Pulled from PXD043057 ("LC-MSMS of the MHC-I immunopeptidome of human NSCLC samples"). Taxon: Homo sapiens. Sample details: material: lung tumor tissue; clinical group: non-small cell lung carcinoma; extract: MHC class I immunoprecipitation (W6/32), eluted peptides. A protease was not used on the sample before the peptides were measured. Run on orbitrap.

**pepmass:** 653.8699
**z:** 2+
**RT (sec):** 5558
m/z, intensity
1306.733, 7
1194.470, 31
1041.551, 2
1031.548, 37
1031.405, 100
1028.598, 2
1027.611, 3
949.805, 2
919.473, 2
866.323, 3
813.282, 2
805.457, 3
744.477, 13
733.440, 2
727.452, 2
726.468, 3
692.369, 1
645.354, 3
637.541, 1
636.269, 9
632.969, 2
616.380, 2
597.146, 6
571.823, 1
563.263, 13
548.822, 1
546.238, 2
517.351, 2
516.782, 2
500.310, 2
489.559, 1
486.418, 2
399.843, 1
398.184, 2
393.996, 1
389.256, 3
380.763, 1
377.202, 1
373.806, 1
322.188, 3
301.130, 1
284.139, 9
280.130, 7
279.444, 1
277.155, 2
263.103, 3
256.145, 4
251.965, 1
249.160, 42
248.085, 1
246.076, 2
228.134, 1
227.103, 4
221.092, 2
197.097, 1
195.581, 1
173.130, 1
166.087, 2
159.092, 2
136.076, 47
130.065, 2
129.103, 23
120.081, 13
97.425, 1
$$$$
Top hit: KFIKNIPWNF
Certainty: 99%
Modified residues: none; Monoisotopic mass: 1305.7234 Da; Matched intensity: 18%; Cleavages seen: 5 of 9; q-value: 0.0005; Protein: Protein-glutamine gamma-glutamyltransferase 2 (TGM2, P21980); Taxon: Homo sapiens; Observed mass: 1305.725 Da; Residues the ladder does not order: K1-I3, N5-I6, P7-W8
Annotated peaks: immonium F at 120.081, immonium W at 159.092, y1 at 166.087, y2-NH3 at 263.103, y2 at 280.130, b3 at 389.256, int. PWN at 398.184, b4 at 517.351, y4-NH3 at 546.238, y4 at 563.263, prec-NH3++ at 645.354, b6-H2O at 726.468, b6-NH3 at 727.452, b6 at 744.477, b8 at 1027.611, prec at 1306.733